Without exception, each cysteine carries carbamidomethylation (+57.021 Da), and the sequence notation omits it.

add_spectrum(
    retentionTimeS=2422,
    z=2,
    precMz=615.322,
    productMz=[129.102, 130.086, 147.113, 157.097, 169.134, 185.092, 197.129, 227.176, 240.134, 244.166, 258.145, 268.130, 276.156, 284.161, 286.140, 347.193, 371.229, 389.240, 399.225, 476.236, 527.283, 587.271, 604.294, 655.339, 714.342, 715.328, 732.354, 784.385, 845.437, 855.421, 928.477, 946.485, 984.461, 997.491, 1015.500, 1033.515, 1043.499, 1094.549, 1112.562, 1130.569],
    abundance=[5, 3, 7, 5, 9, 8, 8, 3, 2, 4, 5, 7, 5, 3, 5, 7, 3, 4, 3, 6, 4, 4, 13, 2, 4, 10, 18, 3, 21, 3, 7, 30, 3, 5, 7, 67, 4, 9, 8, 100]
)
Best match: VPSTLQQEAEK
Confidence: confident, 99%
Modifications: none | Cleavages seen: 10 of 10 | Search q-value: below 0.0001 | Order not fixed by the main ion series: none
Peak annotations: y10 (1130.57) | y9 (1033.52) | y8 (946.49) | y7 (845.44) | y6 (732.35) | y5 (604.29) | y6-17 (715.33) | a2 (169.13) | y10-18 (1112.56) | int(PS) (185.09) | b2 (197.13) | y8-18 (928.48) | y9-18 (1015.50) | y1 (147.11) | int(PST-18) (268.13) | y3 (347.19) | y4 (476.24) | y2 (276.16) | y2-18 (258.15) | int(PST) (286.14) | int(PS-28) (157.10) | y1-18 (129.10) | y5-17 (587.27) | int(PSTLQ) (527.28) | y6-18 (714.34) | b3 (284.16) | y1-17 (130.09) | int(PSTL) (399.23) | int(PSTLQQ) (655.34)

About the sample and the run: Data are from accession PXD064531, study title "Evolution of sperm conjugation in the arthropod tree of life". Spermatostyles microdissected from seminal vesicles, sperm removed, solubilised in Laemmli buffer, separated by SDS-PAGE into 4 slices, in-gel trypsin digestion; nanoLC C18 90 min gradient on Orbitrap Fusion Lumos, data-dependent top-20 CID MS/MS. Sample conditions: organism: Cuerna striata; material: spermatostyles (pooled from several males); extract: SDS-PAGE gel slice, in-gel tryptic digest; fraction: gel slice 2. Protease for the digest: trypsin. Data were collected on Orbitrap Fusion Lumos.